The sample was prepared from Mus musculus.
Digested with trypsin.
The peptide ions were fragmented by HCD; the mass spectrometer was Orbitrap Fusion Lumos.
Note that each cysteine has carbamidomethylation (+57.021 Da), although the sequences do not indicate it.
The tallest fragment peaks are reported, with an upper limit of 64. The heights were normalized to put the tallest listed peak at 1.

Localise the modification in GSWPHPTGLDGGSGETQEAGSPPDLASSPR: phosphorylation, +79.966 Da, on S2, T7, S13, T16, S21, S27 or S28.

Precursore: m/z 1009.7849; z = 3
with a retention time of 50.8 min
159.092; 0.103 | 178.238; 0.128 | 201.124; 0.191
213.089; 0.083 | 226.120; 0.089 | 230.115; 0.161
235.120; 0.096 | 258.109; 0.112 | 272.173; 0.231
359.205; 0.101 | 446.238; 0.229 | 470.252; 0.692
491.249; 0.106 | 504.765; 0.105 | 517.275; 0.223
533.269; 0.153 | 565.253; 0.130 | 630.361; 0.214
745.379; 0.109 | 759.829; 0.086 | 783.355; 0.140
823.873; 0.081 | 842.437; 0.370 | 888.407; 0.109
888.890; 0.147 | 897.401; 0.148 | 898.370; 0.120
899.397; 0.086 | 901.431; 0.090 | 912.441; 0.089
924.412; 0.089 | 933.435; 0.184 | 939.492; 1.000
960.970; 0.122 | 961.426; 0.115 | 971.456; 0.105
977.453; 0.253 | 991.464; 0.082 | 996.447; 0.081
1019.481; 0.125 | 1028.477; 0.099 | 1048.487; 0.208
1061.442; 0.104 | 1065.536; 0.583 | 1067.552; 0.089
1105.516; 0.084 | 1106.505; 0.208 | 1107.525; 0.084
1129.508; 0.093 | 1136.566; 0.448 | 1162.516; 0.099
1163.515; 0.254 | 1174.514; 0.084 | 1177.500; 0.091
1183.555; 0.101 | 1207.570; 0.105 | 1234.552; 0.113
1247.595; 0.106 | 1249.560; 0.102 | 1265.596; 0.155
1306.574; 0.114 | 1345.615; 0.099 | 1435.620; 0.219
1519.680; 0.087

The ion evidence from b18++ at 897.401, y10 at 1106.505 and y11 at 1163.515 matches a modified S21 and not a modification on T16. S21, not S27, is consistent with y9++ at 470.252, y8 at 842.437 and y9 at 939.492. Checked against y9++ at 470.252, y8 at 842.437 and y9 at 939.492: S21 fits, no fit for S28. The position is S21, as in GSWPHPTGLDGGSGETQEAGS[Phospho]PPDLASSPR.

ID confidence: 99%
Fragment ions: 272.173 -> y2 +PR, 359.205 -> y3 +S, 446.238 -> y4 +S, 517.275 -> y5 +A, 630.361 -> y6 +L, 745.379 -> y7 +D, 842.437 -> y8 +P, 939.492 -> y9 +P, 470.252 -> y9++, 1106.505 -> y10 +S[Phospho], 1163.515 -> y11 +G, 1234.552 -> y12 +A, 565.253 -> b5, 1048.487 -> b10, 1105.516 -> b11 +G, 1162.516 -> b12 +G, 1249.560 -> b13 +S, 1306.574 -> b14 +G, 1435.620 -> b15 +E, 897.401 -> b18++ +TQE, 961.426 -> b20++ +AG, 504.765 -> y10-H3PO4++, 1065.536 -> y11-H3PO4, 533.269 -> y11-H3PO4++, 1136.566 -> y12-H3PO4, 1265.596 -> y13-H3PO4, 1174.514 -> y24-H2O++, 759.829 -> b16-H2O++, 823.873 -> b17-H2O++, 888.890 -> b18-NH3++, 924.412 -> b19-NH3++, 213.089 -> internal PD, 230.115 -> internal TQ, 235.120 -> internal PH, 258.109 -> internal QE, 159.092 -> imm. W